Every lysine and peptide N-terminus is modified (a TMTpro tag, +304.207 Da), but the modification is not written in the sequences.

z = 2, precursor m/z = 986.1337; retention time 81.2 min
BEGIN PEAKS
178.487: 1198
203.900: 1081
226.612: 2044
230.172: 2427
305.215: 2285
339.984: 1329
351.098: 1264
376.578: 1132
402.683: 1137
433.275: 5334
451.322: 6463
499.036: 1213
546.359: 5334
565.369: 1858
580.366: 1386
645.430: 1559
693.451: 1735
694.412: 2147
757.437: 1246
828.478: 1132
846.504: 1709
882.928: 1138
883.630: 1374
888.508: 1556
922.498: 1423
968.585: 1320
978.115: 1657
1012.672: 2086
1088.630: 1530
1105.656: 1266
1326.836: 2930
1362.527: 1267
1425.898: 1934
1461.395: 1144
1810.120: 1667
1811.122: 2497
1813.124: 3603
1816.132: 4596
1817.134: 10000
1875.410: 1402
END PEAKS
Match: QIVSNLEKK, 50% or QLVSNLEKK, 50%
Mass alone cannot separate the I and L versions.
Identified fragments under the best match:
y1+ 451.322
y2+ 883.630
y3+ 1012.672
y6+ 1326.836
y7+ 1425.898
b1+ 433.275
b2+ 546.359
b3+ 645.430
b5+ 846.504
b7+ 1088.630
tag ion 305.215

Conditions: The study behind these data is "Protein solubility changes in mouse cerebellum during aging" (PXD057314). Sample: Mus musculus. Experimental condition: run type: fraction series; material: cerebellum; fraction: 20. The sample was digested using trypsin. Peptides were fragmented with HCD and the spectra were recorded on Orbitrap Exploris 480.